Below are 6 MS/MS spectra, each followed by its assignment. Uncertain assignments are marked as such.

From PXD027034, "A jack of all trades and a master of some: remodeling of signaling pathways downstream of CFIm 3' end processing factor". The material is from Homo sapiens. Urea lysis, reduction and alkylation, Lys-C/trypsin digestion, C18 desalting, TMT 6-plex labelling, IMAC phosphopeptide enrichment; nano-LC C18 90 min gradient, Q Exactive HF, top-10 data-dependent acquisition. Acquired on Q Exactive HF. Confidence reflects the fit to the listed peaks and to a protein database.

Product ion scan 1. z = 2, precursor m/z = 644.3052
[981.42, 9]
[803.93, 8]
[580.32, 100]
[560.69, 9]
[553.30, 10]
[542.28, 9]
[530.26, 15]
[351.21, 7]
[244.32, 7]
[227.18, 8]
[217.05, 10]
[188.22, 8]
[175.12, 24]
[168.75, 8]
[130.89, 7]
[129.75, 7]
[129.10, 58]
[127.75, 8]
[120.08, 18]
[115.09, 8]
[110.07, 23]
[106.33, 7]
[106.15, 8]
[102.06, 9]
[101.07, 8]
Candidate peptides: unassigned

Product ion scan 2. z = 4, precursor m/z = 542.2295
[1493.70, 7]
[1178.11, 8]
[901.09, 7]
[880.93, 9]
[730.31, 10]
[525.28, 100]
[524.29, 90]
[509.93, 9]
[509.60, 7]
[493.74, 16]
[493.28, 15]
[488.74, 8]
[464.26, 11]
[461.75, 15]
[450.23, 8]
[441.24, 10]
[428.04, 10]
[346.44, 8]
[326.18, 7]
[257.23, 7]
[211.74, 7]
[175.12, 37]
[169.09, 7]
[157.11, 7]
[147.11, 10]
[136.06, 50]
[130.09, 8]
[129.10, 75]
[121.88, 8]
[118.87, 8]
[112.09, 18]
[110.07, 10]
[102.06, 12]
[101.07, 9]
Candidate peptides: unknown

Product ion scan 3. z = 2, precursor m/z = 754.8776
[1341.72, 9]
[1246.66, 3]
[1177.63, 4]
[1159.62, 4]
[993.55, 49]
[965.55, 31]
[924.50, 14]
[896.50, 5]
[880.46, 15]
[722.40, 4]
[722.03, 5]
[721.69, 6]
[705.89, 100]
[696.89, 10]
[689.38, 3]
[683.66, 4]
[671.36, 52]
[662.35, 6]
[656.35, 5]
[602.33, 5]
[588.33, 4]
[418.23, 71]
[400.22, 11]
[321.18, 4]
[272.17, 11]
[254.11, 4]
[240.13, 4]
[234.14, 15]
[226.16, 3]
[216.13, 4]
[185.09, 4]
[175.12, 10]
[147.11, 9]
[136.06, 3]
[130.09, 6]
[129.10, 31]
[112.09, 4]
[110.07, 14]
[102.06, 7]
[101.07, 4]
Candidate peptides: unidentified

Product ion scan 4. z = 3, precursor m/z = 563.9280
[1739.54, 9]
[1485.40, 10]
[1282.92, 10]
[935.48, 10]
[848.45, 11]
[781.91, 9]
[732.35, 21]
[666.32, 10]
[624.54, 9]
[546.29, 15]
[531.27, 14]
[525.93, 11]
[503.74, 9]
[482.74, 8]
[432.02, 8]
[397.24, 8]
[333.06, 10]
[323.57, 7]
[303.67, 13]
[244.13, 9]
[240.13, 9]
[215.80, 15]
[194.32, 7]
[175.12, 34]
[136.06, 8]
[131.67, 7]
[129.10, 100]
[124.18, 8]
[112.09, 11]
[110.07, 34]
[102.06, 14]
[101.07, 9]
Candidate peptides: unknown

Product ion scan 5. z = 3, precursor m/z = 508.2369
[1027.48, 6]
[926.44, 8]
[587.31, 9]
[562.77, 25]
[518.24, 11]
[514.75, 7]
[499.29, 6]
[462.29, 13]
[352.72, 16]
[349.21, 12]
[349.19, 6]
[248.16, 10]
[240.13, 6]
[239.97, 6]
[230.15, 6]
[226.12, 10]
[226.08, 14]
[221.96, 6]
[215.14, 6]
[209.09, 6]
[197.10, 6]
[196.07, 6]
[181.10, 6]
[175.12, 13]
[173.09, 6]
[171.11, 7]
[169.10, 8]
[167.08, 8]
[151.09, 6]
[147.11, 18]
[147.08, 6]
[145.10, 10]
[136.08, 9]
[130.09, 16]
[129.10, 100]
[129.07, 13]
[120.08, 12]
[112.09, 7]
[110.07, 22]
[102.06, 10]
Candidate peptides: no reliable match

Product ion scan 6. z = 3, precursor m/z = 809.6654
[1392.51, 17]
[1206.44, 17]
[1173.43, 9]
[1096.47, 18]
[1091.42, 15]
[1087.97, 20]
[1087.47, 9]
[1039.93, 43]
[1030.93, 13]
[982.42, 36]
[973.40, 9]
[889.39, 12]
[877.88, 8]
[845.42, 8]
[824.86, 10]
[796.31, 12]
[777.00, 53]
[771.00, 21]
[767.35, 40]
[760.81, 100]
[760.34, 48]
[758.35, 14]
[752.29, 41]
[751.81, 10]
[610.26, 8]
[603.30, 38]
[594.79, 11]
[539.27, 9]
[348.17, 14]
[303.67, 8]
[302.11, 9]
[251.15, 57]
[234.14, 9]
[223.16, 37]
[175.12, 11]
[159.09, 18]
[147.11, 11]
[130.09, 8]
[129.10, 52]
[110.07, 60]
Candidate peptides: no confident match